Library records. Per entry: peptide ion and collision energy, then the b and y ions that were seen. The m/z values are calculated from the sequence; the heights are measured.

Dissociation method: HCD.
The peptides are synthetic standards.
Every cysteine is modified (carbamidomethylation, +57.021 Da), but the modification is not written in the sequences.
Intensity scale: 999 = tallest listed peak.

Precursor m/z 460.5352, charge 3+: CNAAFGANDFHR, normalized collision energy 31
156.593 41 y2^2+
175.119 773 y1
230.127 126 y3^2+
275.081 425 b2
287.640 37 y4^2+
312.178 373 y2
344.662 94 y5^2+
346.118 391 b3
380.180 102 y6^2+
408.691 331 y7^2+
417.155 209 b4
459.246 517 y3
482.225 579 y8^2+
517.744 151 y9^2+
553.262 54 y10^2+
564.224 36 b5
574.273 430 y4
603.243 56 b11^2+
621.245 60 b6
688.316 443 y5
759.353 171 y6
816.375 999 y7
963.443 251 y8
1034.480 53 y9

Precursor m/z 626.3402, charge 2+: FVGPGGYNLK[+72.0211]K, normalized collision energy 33
147.113 236 y1
247.144 231 b2
304.166 68 b3
347.229 343 y2
460.313 95 y3
474.761 650 y8^2+
503.272 311 y9^2+
552.806 19 y10^2+
574.356 159 y4
737.419 107 y5
794.441 196 y6
851.462 603 y7
948.515 380 y8
1005.536 999 y9
1104.605 54 y10

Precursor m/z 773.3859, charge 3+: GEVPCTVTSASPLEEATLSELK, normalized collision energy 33
147.113 945 y1
187.071 999 b2
260.197 316 y2
286.140 350 b3
476.271 395 y4
615.335 685 y11^2+
690.403 402 y6
890.483 399 y8
1019.526 844 y9
1132.610 690 y10
1229.662 770 y11
1316.694 333 y12

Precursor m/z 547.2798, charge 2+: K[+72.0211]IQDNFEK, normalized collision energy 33
147.113 999 y1
276.155 466 y2
314.207 70 b2
423.224 44 y3
442.266 15 b3
474.227 17 b7^2+
537.267 76 y4
652.294 106 y5
780.352 301 y6
893.436 129 y7
947.447 27 b7

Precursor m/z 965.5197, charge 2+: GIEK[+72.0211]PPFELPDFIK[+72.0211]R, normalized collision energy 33
171.113 147 b2
175.119 106 y1
300.155 70 b3
375.235 41 y2
480.779 9 y7^2+
488.319 33 y3
500.271 49 b4
542.290 4 b9^2+
597.324 22 b5
635.388 338 y4
667.361 77 y10^2+
715.888 810 y11^2+
750.414 28 y5
841.445 6 b7
847.467 557 y6
960.551 281 y7
970.488 9 b8
1083.572 4 b9
1089.594 153 y8
1180.625 6 b10
1236.662 142 y9
1333.715 396 y10
1430.768 999 y11
1630.884 11 y12
1759.927 6 y13

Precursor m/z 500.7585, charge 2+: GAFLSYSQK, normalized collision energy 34
129.066 144 b2
147.113 710 y1
275.171 149 y2
276.134 353 b3
362.203 344 y3
525.267 193 y4
612.299 999 y5
725.383 470 y6
872.451 204 y7

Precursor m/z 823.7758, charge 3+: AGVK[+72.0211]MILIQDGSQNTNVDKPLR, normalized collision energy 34
175.119 634 y1
228.134 252 b3
288.203 105 y2
385.256 877 y3
421.248 59 y7^2+
428.250 485 b4
513.351 999 y4
528.793 76 y9^2+
559.291 304 b5
628.378 259 y5
636.339 87 y11^2+
664.849 205 y12^2+
672.375 256 b6
722.363 244 y13^2+
727.446 138 y6
786.392 144 y14^2+
841.489 252 y7
842.934 414 y15^2+
899.476 341 y16^2+
921.475 218 b17^2+
942.537 199 y8
956.018 214 y17^2+
1021.539 315 y18^2+
1056.580 386 y9
1121.597 73 y19^2+
1184.638 155 y10
1271.670 137 y11
1328.692 506 y12
1443.719 522 y13
1571.777 223 y14
1684.861 86 y15

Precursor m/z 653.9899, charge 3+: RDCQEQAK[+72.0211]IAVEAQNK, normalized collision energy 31
131.081 10 y2^2+
147.113 399 y1
195.111 31 y3^2+
261.156 180 y2
272.135 103 b2
344.685 12 y6^2+
389.214 247 y3
444.685 70 b7^2+
460.251 306 y4
589.294 624 y5
601.285 15 b9^2+
636.804 37 b10^2+
688.362 571 y6
689.267 11 b5
759.400 999 y7
872.484 686 y8
907.429 23 b15^2+
1072.600 74 y9
1088.479 138 b8
1143.637 91 y10

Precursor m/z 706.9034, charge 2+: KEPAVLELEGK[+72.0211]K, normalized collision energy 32
147.113 358 y1
258.145 308 b2
347.229 74 y2
355.198 40 b3
384.219 19 b7^2+
388.213 6 y6^2+
404.250 245 y3
426.235 22 b4
494.290 49 y8^2+
525.303 74 b5
533.293 187 y4
578.335 686 y10^2+
638.387 32 b6
646.377 149 y5
775.420 232 y6
880.514 32 b8
888.504 578 y7
987.572 195 y8
1009.556 70 b9
1058.609 95 y9
1155.662 999 y10
1266.694 66 b11
1284.705 122 y11

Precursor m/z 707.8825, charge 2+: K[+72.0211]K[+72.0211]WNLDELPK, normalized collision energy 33
147.113 182 y1
244.166 999 y2
301.163 24 y5^2+
357.250 134 y3
401.239 504 b2
486.292 157 y4
586.303 12 b8^2+
587.319 179 b3
601.319 132 y5
607.824 21 y9^2+
714.403 106 y6
814.446 102 b5
828.446 254 y7
929.473 98 b6
1014.525 814 y8
1058.515 60 b7
1171.599 19 b8
1214.642 163 y9